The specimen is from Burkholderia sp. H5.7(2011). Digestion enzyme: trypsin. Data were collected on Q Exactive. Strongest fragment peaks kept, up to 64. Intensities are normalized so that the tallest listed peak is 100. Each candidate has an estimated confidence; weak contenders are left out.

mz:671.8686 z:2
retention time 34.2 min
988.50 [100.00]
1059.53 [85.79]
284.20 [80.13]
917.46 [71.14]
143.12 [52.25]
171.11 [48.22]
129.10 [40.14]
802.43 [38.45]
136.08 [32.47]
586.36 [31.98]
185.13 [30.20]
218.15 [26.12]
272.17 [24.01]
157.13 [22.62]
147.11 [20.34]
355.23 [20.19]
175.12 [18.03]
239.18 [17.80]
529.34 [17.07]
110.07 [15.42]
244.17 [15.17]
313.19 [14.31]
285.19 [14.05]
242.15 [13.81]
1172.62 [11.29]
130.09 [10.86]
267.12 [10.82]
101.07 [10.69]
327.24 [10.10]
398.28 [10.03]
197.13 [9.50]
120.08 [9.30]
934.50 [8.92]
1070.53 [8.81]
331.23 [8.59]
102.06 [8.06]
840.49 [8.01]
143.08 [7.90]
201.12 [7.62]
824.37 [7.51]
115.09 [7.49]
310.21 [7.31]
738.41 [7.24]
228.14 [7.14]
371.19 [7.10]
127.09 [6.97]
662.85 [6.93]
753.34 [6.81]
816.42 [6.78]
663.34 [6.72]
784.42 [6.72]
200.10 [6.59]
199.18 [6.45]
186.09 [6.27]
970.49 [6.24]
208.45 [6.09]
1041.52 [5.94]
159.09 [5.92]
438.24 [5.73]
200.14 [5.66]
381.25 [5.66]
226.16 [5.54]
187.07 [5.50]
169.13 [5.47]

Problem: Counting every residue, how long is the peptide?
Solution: Number of residues: 14.

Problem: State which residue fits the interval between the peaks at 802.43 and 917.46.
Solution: Spacing 115.03 -> aspartate (D), residue mass 115.03.

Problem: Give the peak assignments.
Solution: y1 147.11, y2 218.15, y3 331.23, y5 529.34, y6 586.36, y8 802.43, y9 917.46, y10 988.50, y11 1059.53, y12 1172.62, b2 171.11, b3 284.20, b4 355.23, y1-H2O 129.10, y1-NH3 130.09, y2-H2O 200.14, y2-NH3 201.12, y8-H2O 784.42, y10-H2O 970.49, y11-H2O 1041.52, a2 143.12, a4 327.24, int. AA-CO 115.09, int. AA 143.08, int. LA-CO 157.13, int. LA 185.13, int. AD 187.07, int. LAAD 371.19, E immonium 102.06

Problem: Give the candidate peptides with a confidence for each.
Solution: GLLAADESGPTIAK
Confidence in the match: confident, 99%

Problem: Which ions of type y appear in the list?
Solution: y1, y2, y3, y5, y6, y8, y9, y10, y11 and y12.

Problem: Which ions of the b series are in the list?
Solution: b2, b3 and b4.

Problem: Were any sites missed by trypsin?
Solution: Zero missed sites.